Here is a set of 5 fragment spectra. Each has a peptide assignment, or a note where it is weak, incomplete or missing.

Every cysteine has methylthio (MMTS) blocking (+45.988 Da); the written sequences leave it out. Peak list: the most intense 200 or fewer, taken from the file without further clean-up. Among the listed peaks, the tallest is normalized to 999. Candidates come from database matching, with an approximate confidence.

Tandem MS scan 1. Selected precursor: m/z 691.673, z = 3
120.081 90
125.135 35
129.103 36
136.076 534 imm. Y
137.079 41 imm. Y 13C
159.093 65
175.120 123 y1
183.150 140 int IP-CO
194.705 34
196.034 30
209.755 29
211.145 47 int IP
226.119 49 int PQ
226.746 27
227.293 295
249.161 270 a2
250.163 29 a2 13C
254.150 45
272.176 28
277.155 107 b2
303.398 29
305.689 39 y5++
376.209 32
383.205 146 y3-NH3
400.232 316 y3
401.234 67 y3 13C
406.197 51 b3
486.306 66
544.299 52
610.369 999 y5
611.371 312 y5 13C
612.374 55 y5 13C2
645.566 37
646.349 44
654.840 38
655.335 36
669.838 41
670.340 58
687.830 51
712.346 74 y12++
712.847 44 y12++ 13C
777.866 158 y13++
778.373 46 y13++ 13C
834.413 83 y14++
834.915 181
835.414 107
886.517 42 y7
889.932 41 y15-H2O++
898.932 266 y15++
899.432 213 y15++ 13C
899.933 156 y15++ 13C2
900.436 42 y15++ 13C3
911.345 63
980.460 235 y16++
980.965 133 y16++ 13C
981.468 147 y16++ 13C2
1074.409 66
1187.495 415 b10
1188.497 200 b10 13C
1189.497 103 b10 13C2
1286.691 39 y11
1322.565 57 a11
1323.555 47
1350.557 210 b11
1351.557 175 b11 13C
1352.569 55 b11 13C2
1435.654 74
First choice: IYELMDAVDDYIPIPQR with a sodium ion in place of a proton (+21.982 Da); the site is not settled
ID confidence: 90%

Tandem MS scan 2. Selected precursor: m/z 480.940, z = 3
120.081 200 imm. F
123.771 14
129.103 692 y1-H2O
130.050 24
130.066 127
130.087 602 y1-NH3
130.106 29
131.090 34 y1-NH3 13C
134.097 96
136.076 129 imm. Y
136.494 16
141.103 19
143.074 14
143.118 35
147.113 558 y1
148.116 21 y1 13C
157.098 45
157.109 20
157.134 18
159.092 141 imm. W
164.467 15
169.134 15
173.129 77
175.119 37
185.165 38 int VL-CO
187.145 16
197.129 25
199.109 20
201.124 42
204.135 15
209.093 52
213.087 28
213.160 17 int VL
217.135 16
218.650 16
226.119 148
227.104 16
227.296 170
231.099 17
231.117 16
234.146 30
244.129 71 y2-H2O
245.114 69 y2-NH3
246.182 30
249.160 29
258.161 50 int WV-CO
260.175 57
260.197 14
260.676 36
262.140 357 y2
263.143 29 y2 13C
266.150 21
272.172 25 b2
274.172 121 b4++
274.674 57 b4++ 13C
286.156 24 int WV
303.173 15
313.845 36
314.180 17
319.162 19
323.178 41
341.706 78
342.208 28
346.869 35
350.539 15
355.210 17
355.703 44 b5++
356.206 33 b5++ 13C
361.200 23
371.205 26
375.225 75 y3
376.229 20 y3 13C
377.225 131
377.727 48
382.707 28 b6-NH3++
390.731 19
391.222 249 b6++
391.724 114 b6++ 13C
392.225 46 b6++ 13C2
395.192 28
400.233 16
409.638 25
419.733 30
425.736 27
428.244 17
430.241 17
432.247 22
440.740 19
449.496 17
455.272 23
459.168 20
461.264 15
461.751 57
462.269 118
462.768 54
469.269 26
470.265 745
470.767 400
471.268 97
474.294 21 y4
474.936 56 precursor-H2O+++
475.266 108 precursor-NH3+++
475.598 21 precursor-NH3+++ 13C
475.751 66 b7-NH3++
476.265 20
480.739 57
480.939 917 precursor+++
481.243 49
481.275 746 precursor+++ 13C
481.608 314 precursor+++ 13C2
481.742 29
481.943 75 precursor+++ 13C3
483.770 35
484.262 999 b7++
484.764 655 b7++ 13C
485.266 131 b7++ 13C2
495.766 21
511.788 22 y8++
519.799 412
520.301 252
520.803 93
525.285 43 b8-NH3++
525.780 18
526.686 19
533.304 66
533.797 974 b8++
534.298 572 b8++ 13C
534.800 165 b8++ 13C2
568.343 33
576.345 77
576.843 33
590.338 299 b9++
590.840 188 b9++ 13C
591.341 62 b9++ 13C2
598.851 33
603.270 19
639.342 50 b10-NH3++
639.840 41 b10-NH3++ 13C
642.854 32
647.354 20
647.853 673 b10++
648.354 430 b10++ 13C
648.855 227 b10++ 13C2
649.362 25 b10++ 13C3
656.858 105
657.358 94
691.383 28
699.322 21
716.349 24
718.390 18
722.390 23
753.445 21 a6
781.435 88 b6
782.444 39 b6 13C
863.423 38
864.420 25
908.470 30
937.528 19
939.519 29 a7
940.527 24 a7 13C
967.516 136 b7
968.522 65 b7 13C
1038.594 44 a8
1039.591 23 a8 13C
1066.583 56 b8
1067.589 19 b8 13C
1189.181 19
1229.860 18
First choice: R[Dimethyl]SFKYAWVLDK
ID confidence: 50%
Competing matches: RSFK[Dimethyl]YAWVLDK, probability 20%

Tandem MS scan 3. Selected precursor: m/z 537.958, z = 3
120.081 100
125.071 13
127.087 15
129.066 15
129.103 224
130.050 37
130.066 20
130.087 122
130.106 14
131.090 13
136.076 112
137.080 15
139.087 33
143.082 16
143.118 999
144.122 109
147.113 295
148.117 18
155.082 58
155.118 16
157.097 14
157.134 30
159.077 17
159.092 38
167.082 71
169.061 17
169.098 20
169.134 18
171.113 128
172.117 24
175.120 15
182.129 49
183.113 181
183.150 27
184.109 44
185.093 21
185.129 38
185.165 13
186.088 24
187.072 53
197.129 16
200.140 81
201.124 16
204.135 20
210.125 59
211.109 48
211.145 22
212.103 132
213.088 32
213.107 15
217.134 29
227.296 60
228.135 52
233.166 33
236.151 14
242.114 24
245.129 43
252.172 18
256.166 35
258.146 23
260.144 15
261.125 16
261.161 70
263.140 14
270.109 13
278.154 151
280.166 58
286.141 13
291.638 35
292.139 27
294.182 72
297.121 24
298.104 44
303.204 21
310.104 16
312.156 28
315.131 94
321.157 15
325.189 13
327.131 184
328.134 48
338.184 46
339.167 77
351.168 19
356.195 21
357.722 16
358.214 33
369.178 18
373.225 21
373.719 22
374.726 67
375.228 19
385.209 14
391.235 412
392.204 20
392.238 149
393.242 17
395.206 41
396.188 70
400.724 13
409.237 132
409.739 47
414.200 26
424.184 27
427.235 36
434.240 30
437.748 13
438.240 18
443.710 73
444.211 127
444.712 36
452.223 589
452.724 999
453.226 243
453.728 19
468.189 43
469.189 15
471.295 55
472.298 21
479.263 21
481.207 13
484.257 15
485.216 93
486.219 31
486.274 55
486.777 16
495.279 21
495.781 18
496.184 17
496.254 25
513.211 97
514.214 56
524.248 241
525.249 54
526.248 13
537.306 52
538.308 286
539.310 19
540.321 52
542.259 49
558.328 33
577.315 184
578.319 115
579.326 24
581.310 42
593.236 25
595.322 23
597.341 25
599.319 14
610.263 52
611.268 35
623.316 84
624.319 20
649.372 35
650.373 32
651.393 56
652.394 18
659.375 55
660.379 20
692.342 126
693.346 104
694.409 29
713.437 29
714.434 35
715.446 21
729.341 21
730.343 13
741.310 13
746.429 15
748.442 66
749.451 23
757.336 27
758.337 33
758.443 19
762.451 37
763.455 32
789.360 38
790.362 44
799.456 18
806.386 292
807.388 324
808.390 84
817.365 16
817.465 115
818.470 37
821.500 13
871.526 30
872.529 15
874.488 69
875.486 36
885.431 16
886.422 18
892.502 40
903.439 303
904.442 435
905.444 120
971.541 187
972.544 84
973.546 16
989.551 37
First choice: unknown

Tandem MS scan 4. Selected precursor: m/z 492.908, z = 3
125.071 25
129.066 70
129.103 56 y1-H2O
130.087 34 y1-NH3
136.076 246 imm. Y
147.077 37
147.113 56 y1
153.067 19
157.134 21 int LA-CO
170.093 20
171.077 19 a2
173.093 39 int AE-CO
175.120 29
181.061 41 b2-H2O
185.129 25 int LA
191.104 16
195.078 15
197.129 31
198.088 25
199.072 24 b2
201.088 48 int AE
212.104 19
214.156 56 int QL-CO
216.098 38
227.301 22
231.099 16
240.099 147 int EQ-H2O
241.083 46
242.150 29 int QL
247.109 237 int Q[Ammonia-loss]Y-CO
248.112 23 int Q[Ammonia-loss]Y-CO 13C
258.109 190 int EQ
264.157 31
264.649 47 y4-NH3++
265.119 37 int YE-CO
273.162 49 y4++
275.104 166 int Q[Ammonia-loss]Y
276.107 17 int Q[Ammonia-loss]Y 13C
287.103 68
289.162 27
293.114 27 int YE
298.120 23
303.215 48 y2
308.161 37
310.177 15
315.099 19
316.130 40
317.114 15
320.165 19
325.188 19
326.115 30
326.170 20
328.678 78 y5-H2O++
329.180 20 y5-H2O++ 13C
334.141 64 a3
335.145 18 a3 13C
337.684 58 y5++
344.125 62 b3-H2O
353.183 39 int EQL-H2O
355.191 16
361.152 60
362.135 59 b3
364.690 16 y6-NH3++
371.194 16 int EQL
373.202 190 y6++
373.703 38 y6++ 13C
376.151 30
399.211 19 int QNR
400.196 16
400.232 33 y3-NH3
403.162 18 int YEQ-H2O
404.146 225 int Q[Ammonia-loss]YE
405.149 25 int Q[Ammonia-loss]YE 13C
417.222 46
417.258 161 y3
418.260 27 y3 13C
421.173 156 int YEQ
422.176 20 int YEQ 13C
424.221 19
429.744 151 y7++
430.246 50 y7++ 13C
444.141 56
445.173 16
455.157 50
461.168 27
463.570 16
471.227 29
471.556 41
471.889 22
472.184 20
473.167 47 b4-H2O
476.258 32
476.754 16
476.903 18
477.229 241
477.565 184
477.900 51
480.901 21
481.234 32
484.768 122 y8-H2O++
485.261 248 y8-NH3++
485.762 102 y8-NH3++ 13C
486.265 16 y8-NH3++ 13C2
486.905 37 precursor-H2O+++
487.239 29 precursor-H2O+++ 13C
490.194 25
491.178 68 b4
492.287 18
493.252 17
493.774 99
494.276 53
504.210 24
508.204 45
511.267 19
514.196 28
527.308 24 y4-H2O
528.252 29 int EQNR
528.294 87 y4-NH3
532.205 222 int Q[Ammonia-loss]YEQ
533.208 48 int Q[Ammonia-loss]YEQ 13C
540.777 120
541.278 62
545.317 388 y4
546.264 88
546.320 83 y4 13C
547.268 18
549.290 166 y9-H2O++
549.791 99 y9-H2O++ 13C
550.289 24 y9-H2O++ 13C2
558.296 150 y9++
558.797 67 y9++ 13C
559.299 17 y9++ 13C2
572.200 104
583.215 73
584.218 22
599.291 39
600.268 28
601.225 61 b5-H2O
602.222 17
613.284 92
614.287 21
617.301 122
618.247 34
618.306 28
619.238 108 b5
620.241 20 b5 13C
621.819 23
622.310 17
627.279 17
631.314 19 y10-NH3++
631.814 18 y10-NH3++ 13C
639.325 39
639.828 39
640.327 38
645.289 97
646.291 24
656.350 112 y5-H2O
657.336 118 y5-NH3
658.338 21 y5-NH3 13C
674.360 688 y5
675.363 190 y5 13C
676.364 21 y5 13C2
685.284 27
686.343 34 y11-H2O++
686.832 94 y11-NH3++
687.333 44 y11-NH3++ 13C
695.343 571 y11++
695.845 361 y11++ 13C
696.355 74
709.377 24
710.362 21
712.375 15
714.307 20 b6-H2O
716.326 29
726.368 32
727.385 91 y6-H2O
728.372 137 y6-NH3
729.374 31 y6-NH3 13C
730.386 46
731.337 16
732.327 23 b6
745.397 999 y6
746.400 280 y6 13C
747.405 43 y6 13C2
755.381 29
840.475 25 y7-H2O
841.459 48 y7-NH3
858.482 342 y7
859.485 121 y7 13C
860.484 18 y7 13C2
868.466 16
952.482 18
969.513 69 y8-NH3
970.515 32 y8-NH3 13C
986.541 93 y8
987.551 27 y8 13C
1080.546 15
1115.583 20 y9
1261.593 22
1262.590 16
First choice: SQ[Ammonia-loss]YEQLAEQNRK
ID confidence: 50%
Competing matches: SQYEQ[Ammonia-loss]LAEQNRK, probability 15%

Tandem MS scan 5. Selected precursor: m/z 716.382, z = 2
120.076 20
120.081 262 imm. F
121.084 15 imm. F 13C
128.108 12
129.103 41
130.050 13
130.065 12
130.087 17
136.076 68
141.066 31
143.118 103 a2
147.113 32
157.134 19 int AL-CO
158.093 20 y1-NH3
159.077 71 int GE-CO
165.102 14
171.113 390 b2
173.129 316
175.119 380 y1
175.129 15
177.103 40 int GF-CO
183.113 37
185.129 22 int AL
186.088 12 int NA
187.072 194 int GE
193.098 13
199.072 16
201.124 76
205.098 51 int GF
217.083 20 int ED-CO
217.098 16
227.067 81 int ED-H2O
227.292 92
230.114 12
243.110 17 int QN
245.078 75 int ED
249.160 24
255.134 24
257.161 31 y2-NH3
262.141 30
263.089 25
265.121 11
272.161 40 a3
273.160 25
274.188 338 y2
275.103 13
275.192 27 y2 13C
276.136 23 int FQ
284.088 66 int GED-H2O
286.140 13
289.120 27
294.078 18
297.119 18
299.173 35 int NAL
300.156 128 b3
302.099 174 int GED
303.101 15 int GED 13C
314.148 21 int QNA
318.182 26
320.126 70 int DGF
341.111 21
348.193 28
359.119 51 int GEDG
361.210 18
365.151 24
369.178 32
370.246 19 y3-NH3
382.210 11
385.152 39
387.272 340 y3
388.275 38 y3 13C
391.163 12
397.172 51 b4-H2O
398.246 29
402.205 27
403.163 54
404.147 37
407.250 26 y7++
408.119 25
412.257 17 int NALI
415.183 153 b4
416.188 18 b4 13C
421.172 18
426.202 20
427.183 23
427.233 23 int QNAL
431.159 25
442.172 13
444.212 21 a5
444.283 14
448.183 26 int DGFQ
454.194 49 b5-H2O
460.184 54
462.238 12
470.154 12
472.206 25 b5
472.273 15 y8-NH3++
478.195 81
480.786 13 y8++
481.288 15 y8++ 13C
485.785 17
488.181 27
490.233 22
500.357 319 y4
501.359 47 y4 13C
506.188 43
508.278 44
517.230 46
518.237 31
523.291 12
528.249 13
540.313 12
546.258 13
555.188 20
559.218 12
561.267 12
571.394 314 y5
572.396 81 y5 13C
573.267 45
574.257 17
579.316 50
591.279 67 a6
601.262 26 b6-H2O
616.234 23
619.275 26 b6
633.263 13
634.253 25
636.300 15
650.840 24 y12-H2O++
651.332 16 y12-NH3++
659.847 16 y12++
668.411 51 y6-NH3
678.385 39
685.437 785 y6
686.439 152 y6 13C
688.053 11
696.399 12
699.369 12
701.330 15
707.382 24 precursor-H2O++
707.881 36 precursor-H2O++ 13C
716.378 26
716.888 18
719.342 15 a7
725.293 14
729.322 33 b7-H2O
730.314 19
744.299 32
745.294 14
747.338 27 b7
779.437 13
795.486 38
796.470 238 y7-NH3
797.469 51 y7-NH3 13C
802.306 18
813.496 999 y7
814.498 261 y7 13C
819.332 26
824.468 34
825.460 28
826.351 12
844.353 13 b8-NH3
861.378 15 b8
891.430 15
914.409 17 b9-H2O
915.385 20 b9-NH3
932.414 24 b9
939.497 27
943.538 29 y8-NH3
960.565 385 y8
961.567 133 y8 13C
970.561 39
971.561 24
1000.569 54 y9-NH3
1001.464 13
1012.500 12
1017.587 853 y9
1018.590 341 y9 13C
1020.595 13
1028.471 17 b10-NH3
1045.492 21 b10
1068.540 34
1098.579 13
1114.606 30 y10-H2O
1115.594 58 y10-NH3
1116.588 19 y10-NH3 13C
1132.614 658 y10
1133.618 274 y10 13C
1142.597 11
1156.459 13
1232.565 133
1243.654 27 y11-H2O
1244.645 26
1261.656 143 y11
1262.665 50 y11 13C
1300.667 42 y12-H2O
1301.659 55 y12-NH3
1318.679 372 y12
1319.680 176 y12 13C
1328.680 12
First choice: LGEDGFQNALIVR
ID confidence: 75%

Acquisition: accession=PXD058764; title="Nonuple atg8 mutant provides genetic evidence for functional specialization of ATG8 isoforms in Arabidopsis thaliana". The sample analysed here came from Arabidopsis thaliana. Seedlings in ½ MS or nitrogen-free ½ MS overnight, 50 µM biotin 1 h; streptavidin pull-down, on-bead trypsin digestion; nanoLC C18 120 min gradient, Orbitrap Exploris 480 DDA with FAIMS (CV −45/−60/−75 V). Sample details: strain: Col-0; material: seedlings, 7-day-old; extract: streptavidin pull-down of biotinylated proteins, on-bead trypsin digest. Digest: trypsin. Note that the data were acquired on Orbitrap Exploris 480 with HCD fragmentation.